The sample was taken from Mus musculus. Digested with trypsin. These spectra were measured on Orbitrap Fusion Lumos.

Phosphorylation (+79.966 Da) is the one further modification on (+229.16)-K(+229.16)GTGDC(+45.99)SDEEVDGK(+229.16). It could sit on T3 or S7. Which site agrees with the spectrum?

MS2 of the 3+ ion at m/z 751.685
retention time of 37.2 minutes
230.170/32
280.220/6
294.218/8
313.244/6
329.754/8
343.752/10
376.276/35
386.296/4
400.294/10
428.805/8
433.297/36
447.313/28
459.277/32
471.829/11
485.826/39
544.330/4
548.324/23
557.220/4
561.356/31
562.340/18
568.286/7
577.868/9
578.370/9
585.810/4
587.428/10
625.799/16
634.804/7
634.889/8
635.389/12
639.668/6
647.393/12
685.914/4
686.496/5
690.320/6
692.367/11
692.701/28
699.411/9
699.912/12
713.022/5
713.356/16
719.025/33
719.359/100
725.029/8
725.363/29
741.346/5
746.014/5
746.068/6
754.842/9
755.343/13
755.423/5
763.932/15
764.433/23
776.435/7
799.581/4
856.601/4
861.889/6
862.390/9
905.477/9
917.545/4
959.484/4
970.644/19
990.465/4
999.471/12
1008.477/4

b5 2+ at 459.277 and b5 at 917.545: consistent with S7, not with T3. site: S7 | peptide: (+229.16)-K(+229.16)GTGDC(+45.99)S(+79.97)DEEVDGK(+229.16).

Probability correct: 99%
Annotation: whole tag at 230.170, b1 2+ at 294.218, y1 at 376.276, y2 at 433.297, b5 2+ at 459.277, y3 at 548.324, b7-H3PO4 2+ at 568.286, b1 at 587.428, b8-H3PO4 2+ at 625.799, y4 at 647.393, b9-H3PO4 2+ at 690.320, p-H3PO4 3+ at 719.025, p-NH3 3+ at 746.014, b10-H3PO4 2+ at 754.842, b10-H3PO4 2+ M+1 at 755.343, y5 at 776.435, b12-H3PO4 2+ at 861.889, b12-H3PO4 2+ M+1 at 862.390, y6 at 905.477, b5 at 917.545